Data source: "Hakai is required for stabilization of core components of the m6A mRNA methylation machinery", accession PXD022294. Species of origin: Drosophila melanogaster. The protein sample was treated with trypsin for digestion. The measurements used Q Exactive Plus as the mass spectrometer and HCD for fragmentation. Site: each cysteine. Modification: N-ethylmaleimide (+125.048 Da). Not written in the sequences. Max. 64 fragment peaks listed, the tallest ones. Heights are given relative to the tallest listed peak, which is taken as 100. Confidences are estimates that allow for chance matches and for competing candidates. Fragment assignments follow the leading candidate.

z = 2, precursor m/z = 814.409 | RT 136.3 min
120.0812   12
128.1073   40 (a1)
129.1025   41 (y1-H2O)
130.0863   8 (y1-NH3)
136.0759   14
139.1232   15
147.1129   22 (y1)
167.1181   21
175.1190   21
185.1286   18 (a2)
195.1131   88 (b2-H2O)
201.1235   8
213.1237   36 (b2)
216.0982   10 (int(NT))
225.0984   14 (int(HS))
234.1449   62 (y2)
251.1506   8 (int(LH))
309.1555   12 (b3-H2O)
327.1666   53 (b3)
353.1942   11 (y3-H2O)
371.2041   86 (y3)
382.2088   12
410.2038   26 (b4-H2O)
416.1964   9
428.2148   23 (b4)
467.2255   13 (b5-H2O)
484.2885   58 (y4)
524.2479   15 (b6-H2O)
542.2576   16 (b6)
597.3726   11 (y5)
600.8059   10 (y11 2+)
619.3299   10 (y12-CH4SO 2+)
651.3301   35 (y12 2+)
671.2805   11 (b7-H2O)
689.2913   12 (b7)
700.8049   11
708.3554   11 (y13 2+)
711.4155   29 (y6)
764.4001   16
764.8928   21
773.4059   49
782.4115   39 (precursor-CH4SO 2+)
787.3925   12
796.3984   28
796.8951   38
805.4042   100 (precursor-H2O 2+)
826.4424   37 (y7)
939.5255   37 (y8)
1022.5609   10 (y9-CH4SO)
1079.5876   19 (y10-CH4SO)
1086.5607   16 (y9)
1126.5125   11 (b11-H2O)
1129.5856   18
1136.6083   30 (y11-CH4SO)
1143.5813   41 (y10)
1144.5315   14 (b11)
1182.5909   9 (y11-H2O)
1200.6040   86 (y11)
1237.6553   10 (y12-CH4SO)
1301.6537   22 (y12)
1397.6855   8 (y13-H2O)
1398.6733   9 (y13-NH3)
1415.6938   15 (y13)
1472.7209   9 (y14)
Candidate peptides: {"[Acetyl]-IGNTGGM[Oxidation]LDNILHSK": "80%"}